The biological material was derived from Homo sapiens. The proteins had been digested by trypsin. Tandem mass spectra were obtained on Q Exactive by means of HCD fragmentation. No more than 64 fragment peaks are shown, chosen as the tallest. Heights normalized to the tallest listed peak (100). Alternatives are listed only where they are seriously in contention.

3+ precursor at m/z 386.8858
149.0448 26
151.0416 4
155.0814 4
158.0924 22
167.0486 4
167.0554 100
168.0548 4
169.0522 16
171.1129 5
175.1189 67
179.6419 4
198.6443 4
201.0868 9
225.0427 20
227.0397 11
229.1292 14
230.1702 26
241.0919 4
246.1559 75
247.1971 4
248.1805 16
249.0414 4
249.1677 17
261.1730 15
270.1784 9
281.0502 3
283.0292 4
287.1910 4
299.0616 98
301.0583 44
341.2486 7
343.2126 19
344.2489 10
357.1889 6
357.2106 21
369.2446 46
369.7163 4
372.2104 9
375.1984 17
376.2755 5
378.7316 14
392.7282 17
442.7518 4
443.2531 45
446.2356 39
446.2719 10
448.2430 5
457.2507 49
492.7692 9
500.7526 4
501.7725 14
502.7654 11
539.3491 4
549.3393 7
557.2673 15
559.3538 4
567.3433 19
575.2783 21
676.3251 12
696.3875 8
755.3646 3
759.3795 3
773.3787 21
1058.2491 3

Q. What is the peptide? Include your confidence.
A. [TMT6plex]-RPTEAEAR
Confidence: firm, 99%
Other contenders: none

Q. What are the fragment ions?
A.
mz,ion
158.0924,y1-NH3
175.1189,y1
229.1292,y2-NH3
230.1702,tag ion
246.1559,y2
357.1889,y3-H2O
357.2106,b4++
375.1984,y3
392.7282,b5++
446.2356,y4
448.2430,b6-H2O++
457.2507,b6++
492.7692,b7++
557.2673,y5-H2O
567.3433,b3-NH3
575.2783,y5
676.3251,y6
696.3875,b4-NH3
755.3646,y7-H2O
773.3787,y7

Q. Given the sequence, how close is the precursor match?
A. The mass error is 0.0 ppm, as the calculated m/z is 386.8858.